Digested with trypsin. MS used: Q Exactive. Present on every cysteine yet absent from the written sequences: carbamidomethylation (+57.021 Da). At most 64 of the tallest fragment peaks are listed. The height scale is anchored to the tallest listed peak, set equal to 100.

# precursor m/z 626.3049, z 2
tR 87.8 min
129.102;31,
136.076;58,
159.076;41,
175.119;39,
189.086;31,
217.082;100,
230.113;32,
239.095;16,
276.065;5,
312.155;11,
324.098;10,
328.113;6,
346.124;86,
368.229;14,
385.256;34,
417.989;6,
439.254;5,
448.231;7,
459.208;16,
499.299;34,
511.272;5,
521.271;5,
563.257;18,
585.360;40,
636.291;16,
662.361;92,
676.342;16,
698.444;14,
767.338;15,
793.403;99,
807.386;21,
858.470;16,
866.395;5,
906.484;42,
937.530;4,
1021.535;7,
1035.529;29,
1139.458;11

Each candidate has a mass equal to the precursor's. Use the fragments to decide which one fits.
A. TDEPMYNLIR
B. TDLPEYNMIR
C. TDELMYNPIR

C, sequence TDELMYNPIR. For the b and y ions, the match counts are 5 for A, 3 for B and 10 for C.

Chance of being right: 0.99
Fragment assignments: 136.076 [immonium Y], 175.119 [y1], 189.086 [a2], 217.082 [b2], 328.113 [b3-H2O], 346.124 [b3], 368.229 [y3-NH3], 385.256 [y3], 459.208 [b4], 499.299 [y4], 662.361 [y5], 793.403 [y6], 906.484 [y7], 1035.529 [y8]
Likely interfering peptide: TGAYCIPVIEK, 2+, precursor 625.83. Ions: 159.076 [b2], 230.113 [b3], 585.360 [y5], 698.444 [y6], 858.470 [y7], 1021.535 [y8]